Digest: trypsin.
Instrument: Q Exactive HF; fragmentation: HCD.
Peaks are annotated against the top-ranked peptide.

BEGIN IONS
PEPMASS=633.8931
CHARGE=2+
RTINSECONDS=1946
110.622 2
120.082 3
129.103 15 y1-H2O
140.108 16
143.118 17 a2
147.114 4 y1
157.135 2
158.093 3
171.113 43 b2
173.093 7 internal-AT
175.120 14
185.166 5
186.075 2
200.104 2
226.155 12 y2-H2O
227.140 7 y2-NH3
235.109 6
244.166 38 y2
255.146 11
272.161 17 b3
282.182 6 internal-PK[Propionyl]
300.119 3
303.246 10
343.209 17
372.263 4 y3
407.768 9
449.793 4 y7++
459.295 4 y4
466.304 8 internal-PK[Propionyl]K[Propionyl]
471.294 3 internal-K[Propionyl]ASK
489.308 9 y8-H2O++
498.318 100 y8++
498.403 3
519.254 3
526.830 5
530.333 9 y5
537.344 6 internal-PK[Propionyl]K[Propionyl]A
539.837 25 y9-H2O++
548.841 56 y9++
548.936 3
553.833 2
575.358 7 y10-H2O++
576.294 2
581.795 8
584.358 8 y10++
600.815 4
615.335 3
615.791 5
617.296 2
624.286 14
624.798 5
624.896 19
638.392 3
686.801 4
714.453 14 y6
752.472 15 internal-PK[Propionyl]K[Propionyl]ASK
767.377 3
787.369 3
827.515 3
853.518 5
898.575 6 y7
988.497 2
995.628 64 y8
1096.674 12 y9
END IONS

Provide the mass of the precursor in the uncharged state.
Neutral mass = 2 × (m/z − 1.00728) = 1265.772 Da.

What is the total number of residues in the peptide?
11 residues.

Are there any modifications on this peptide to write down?
Yes, report propionylation on K5 and propionylation on K6.

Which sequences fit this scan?
VATPK[Propionyl]K[Propionyl]ASKPK
Reliability: 90%
Other possibilities: n/a

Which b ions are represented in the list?
b2 and b3.

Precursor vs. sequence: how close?
A theoretical m/z of 633.8926 puts the error at +0.7 ppm.

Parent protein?
Histone H1.0 (H1-0, P07305), residues 117 to 127.

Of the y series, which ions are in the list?
y1, y2, y3, y4, y5, y6, y7, y8, y9 and y10.